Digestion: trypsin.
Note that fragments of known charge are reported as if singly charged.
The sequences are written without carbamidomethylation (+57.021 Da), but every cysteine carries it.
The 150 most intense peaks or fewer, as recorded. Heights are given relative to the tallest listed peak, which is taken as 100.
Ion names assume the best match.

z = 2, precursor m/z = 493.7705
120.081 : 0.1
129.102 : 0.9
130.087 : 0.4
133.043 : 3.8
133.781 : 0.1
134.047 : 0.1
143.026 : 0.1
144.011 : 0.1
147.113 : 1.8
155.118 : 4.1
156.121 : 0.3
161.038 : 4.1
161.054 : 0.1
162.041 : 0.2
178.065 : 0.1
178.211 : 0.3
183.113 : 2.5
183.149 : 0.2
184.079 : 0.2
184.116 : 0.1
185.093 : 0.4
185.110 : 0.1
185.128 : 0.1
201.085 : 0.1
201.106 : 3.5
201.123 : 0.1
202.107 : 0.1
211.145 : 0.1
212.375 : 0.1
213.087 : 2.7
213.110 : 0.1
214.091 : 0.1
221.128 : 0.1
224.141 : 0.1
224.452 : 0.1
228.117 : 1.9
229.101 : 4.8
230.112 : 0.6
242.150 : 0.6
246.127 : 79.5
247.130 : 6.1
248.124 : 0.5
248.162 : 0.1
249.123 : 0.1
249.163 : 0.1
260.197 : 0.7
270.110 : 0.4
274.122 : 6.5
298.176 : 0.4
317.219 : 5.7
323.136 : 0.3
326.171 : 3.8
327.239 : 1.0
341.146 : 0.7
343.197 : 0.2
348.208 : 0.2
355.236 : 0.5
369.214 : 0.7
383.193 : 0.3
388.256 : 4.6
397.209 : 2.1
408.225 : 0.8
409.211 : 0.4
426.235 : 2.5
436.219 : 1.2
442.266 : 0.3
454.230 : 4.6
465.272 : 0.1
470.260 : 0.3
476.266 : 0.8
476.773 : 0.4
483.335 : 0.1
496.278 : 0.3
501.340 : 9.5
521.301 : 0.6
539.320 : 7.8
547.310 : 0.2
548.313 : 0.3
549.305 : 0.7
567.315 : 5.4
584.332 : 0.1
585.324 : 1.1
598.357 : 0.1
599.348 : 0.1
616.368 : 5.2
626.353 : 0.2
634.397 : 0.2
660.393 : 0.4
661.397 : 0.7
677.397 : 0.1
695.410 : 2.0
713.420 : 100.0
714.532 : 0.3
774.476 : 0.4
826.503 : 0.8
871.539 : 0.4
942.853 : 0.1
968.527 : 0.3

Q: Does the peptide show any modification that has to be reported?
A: No reportable modification.

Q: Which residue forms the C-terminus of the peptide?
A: K (lysine).

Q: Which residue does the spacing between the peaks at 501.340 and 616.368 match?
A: Gap 115.028: aspartate (D), residue mass 115.027.

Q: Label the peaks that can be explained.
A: 129.102 y1-H2O, 130.087 y1-NH3, 133.043 a1, 134.047 a1 M+1, 147.113 y1, 183.149 internal IP-CO, 185.093 internal PD-CO, 185.128 internal LA, 211.145 internal IP, 213.087 internal PD, 214.091 internal PD M+1, 242.150 internal LAG, 246.127 a2, 247.130 a2 M+1, 260.197 y2, 274.122 b2, 317.219 y3, 326.171 internal IPD, 348.208 y7-H2O²⁺, 355.236 internal LAGL, 388.256 y4, 397.209 internal PDLA, 454.230 internal PDLAG, 501.340 y5, 567.315 internal PDLAGL, 598.357 y6-H2O, 616.368 y6, 695.410 y7-H2O, 713.420 y7, 826.503 y8

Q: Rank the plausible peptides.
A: {"CIPDLAGLK": "99%"}

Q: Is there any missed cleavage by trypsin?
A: It has none.

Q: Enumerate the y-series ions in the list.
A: y1, y2, y3, y4, y5, y6, y7 and y8.